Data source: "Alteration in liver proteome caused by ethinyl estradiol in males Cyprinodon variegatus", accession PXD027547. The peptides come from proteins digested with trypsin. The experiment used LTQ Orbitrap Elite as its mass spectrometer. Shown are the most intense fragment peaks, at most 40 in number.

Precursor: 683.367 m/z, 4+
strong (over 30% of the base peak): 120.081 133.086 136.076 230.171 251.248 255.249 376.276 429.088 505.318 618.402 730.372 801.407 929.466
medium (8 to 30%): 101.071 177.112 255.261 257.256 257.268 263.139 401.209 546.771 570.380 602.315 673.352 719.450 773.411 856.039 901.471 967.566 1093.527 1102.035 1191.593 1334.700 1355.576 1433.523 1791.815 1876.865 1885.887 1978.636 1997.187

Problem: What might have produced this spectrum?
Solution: [TMT6plex]-WGEAGAQYVVESTGVFTTIEK[TMT6plex]
Conf.: 0.99

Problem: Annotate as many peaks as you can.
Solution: {"101.071": "imm(Q)", "120.081": "imm(F)", "136.076": "imm(Y)", "230.171": "whole tag", "263.139": "int YV", "376.276": "y1", "505.318": "y2", "602.315": "b3", "618.402": "y3", "673.352": "b4", "719.450": "y4", "730.372": "b5", "773.411": "a6", "801.407": "b6", "901.471": "a7", "929.466": "b7", "967.566": "y6", "1191.593": "b9"}

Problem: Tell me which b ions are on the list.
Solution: b3, b4, b5, b6, b7 and b9.

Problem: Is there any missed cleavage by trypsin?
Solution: It has none.